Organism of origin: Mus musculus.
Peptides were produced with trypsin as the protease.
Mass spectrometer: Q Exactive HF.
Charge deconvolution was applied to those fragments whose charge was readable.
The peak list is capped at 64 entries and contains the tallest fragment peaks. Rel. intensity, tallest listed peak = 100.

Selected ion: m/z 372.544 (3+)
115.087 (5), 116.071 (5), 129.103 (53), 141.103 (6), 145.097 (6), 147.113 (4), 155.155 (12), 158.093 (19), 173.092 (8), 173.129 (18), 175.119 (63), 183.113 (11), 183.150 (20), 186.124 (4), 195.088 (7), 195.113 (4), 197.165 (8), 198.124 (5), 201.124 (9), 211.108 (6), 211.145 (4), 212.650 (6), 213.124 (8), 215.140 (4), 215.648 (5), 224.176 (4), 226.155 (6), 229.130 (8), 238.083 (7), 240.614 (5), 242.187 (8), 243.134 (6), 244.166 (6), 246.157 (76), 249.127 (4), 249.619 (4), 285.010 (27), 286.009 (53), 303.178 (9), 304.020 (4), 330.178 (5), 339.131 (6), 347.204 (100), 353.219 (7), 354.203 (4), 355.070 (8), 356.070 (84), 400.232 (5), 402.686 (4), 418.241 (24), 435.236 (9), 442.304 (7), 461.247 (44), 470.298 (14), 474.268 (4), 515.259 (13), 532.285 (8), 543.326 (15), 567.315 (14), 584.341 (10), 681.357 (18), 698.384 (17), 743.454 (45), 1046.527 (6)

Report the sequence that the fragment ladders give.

Precursor (3+) at m/z 372.544: neutral mass 1114.610 Da.

The y-ion series, read from the C-terminus, with a start of 19.018 (water plus a proton):
y1 175.119: +156.101 = R
y2 246.157: +71.038 = A
y3 347.204: +101.047 = T
y4 418.241: +71.037 = A
y5 532.285: +114.044 = N
From the end of the y ladder to the whole peptide (MH+): 583.33 = residues not identified by this step

Reading from the N-terminal end, the b series starts at a proton (1.007):
b2 242.187: +241.180 = tentatively K + L/I, order unknown
b4 470.298: +228.111 = tentatively D + L/I, or E + V, or M + P, order unknown
b5 584.341: +114.043 = N
b6 698.384: +114.043 = N

Reading, N- to C-terminus: <gap 241.180><gap 228.111>NNATAR (unresolved stretches are given as masses).

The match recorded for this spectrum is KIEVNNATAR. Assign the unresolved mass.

Gap 241.180 -> KI (241.179)
Gap 228.111 -> EV (228.111)
Peptide mass: 1114.609 Da (calculated).

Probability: 0.99
Matched peaks: {"145.097": "AT-CO internal", "158.093": "y1-NH3", "173.092": "AT internal", "175.119": "y1", "215.140": "IE-CO internal", "224.176": "b2-H2O", "229.130": "y2-NH3", "242.187": "b2", "243.134": "IE internal", "246.157": "y2", "330.178": "y3-NH3", "347.204": "y3", "353.219": "b3-H2O", "354.203": "b3-NH3", "400.232": "y4-H2O", "418.241": "y4", "442.304": "a4", "470.298": "b4", "515.259": "y5-NH3", "532.285": "y5", "567.315": "b5-NH3", "584.341": "b5", "681.357": "b6-NH3", "698.384": "b6"}